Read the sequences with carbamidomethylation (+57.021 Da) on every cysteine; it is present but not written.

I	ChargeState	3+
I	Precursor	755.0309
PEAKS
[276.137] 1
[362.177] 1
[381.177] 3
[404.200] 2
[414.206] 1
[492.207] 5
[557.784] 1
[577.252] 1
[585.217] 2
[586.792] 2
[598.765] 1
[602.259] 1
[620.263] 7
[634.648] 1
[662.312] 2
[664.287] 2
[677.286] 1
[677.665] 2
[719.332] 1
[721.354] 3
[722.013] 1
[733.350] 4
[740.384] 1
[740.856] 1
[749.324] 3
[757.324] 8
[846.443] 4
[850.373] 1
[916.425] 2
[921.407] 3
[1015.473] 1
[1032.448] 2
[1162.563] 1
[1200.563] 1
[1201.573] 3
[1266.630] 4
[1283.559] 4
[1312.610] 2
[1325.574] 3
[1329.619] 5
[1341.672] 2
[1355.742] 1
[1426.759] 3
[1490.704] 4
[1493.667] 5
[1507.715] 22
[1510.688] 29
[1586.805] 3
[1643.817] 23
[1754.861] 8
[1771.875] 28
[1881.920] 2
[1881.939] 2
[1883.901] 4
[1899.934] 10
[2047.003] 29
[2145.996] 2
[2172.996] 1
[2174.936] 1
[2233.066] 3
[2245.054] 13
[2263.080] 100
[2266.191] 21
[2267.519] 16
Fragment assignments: 404.200 internal FQQ, 492.207 b4, 602.259 b5-H2O, 721.354 y17+++, 1426.759 y11, 1510.688 b12-NH3, 1586.805 y12, 1643.817 y13, 1754.861 y14-NH3, 1771.875 y14, 1881.920 y15-H2O, 1899.934 y15, 2047.003 y16, 2263.080 precursor
Best hit: TDFQQGCAK(+114.04)TLYHSVHEK
Reliability: outside chance, 30%
Precursor neutral mass: 2262.071 Da

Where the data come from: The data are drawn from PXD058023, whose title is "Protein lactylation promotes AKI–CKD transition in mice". organism=Mus musculus. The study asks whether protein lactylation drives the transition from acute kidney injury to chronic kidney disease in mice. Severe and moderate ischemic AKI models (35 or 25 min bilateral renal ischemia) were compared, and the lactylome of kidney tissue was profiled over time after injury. Experimental condition: material: kidney. The protease here was trypsin. Analysis was carried out on timsTOF Pro. These are deconvoluted peaks, so an ion of higher charge, the precursor included, can appear at its 1+ m/z.